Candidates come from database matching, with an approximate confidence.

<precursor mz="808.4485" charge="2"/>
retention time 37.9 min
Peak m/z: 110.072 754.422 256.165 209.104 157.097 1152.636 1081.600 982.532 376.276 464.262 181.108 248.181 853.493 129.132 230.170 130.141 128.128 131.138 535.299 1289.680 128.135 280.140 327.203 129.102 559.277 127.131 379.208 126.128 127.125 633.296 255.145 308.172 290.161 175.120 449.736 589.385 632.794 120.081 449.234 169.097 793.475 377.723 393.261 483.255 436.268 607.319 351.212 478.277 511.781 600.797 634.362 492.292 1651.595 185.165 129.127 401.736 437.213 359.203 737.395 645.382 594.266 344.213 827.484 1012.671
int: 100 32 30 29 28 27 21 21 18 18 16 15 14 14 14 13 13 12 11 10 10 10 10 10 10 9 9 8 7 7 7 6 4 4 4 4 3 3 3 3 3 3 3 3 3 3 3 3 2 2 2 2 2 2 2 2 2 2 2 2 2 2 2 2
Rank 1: [+43.0058]-IVAHAVEVPAVQSPR
Match confidence: 99%
Also possible: -
Modified residues: carbamylation on the N-terminus; Calculated mass: 1614.8842 Da; Precursor mass error: -1.1 ppm; Protein match: Sororin (CDCA5, Q96FF9); Residues whose order the peaks leave open: P9-Q12, S13-P14
Annotation: 110.07 immonium H, 129.10 a1, 157.10 b1, 169.10 PA internal, 175.12 y1, 181.11 AH-CO internal, 209.10 AH internal, 255.15 y2-NH3, 256.17 b2, 280.14 AHA internal, 308.17 VAH internal, 327.20 b3, 359.20 y3, 379.21 VAHA internal, 436.27 a4, 437.21 HAVE internal, 464.26 b4, 483.26 y9-NH3(2+), 535.30 b5, 634.36 b6, 737.40 y7-NH3, 754.42 y7, 853.49 y8, 982.53 y9, 1081.60 y10, 1152.64 y11

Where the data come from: Species: Homo sapiens. FASP tryptic digestion, TMT-10plex labelling, pooled and separated by HiRIEF isoelectric focusing (IPG strips), fractions run on nano C18 LC with Q Exactive, HCD MS/MS top 5. Experimental condition: strain: U1810; material: lung cancer cell line cells; time: 32 h after transfection; method: TMT-10plex, HiRIEF, Q Exactive. Proteins were subjected to digestion with trypsin. Acquired with HCD fragmentation.